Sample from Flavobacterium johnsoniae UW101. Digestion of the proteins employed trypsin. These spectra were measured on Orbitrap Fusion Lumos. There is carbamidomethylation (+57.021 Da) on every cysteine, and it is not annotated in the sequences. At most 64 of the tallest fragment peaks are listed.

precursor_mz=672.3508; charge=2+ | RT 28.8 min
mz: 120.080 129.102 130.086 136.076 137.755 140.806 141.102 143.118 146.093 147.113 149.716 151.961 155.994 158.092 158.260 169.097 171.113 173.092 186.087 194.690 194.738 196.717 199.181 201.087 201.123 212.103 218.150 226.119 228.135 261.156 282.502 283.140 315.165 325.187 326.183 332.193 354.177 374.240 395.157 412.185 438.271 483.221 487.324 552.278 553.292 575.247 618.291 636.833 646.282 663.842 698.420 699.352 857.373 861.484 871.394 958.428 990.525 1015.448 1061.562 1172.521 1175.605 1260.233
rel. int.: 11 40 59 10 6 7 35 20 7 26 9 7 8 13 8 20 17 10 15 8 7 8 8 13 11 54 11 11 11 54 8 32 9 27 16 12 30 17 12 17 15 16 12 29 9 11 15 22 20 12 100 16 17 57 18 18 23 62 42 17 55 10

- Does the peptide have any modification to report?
  No, there is none to report.

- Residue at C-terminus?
  Lysine, symbol K.

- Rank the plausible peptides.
  APNAEYPNIINK
ID confidence: 0.99

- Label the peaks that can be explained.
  [(129.102, "y1-H2O+"), (130.086, "y1-NH3+"), (136.076, "immonium Y"), (141.102, "a2+"), (147.113, "y1+"), (158.092, "internal-NA-CO"), (169.097, "b2+"), (173.092, "internal-AE-CO"), (186.087, "internal-NA"), (201.087, "internal-AE"), (212.103, "internal-PN"), (228.135, "internal-NI"), (261.156, "y2+"), (283.140, "b3+"), (325.187, "internal-PNI"), (326.183, "a4+"), (354.177, "b4+"), (374.240, "y3+"), (412.185, "internal-PNAE"), (438.271, "internal-PNII"), (483.221, "b5+"), (487.324, "y4+"), (575.247, "internal-PNAEY"), (618.291, "a6+"), (636.833, "y11++"), (646.282, "b6+"), (663.842, "p-NH3++"), (698.420, "y6+"), (857.373, "b8+"), (861.484, "y7+"), (990.525, "y8+"), (1061.562, "y9+"), (1175.605, "y10+")]

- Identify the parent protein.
  Uncharacterized protein (Fjoh_3246, A5FEV3), residues 1592 to 1603.

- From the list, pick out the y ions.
  y1, y2, y3, y4, y6, y7, y8, y9, y10 and y11.

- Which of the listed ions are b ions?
  b2, b3, b4, b5, b6 and b8.